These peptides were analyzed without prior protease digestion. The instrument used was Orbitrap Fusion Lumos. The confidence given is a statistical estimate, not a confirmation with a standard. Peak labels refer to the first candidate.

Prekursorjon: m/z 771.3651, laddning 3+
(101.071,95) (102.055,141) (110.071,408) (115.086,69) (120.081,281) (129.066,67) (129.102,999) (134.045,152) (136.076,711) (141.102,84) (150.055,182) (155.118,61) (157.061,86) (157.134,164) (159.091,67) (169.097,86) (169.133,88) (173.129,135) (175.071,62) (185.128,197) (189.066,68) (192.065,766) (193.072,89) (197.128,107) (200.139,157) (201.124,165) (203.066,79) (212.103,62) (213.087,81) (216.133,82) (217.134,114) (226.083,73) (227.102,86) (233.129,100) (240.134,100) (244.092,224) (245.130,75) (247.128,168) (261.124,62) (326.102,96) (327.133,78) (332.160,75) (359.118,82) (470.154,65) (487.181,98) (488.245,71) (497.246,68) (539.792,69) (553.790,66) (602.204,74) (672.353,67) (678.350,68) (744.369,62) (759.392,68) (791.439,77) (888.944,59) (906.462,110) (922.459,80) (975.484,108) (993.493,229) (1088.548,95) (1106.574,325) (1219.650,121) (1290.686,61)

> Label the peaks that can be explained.
134.045 = y(1) +D | 247.128 = y(2) +I | 185.128 = b(2) +LA | 678.350 = b(6) | 791.439 = b(7) +L | 906.462 = b(8) +D | 993.493 = b(9) +S | 497.246 = b(9)++ | 1106.574 = b(10) +L | 553.790 = b(10)++ | 1219.650 = b(11) +L | 1290.686 = b(12) +A | 888.944 = b(16)++ | 975.484 = b(9)-H2O | 488.245 = b(9)-H2O++ | 1088.548 = b(10)-H2O | 157.134 = a(2) | 359.118 = int(NED) | 487.181 = int(DQNE) | 101.071 = imm. Q | 102.055 = imm. E | 136.076 = imm. Y

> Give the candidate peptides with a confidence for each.
LAYSKDLDSLLADQNEDSSID 99%

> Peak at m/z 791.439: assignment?
Ion: b(7). m/z: 791.439. Corresponds to the first 7 residues (LAYSKDL), charge 1+.

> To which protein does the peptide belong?
Allatostatins (LOC103513243, A0A2U9PG55), residues 78 to 98.

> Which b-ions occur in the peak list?
b2, b6, b7, b8, b9, b10, b11, b12 and b16.

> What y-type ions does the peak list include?
y1 and y2.